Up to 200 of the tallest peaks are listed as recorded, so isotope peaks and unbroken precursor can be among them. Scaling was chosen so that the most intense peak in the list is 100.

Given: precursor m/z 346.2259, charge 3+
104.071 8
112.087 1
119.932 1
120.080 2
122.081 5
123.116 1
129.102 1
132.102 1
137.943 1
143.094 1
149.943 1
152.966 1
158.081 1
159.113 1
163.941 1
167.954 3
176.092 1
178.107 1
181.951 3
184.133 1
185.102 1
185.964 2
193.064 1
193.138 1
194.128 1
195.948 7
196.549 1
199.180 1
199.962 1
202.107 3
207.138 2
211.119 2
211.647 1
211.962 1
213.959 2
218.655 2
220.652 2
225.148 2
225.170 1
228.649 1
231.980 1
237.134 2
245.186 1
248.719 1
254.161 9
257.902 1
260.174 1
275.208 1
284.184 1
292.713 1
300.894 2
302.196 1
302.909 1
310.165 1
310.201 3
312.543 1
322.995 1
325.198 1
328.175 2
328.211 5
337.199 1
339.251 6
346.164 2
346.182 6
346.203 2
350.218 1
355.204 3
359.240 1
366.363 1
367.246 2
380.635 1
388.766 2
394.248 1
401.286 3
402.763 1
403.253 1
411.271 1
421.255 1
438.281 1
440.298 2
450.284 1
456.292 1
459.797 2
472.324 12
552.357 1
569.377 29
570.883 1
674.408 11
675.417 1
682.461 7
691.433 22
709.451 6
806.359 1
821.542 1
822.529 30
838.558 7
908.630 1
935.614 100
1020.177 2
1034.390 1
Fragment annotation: 132.102 [y1 +I], 245.186 [y2 +L], 401.286 [y3 +R], 472.324 [y4 +A], 569.377 [y5 +P], 682.461 [y6 +L], 838.558 [y7 +R], 935.614 [y8 +P], 312.543 [y8³⁺], 178.107 [b3²⁺ +TPR], 821.542 [y7-NH3], 411.271 [y7-NH3²⁺], 459.797 [y8-NH3²⁺], 337.199 [b3-H2O], 450.284 [b4-H2O], 254.161 [int PR], 325.198 [int PAR], 367.246 [int PRL], 438.281 [int RLPA], 691.433 [int PRLPAR], 112.087 [R-NH3 immonium]
Peptide: TPRLPARLI
Estimated confidence: 0.99
Not ruled out: none found
Modifications: none
Formula: C47H85N15O11
Precursor mass error: +0.6 ppm
Bonds covered: 8 of 8
Source protein: Translocating chain-associated membrane protein 2 (TRAM2, Q15035)
Observed mass: 1035.656 Da
Stretches of unproven order: none

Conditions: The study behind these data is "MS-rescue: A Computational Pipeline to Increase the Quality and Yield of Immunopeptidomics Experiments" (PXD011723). The origin of the sample is Homo sapiens. Experimental condition: strain: Jurkat; material: cells; health: T-cell acute lymphoblastic leukemia; treatment: lysis with Triton X-100; dose: 0.113% (w/v); detergent concentration: high relative to critical micelle concentration; extract: HLA class I immunoprecipitation (W6/32); fraction: pooled odd fractions. These peptides were analyzed without prior protease digestion. The instrument used was Orbitrap Fusion Lumos.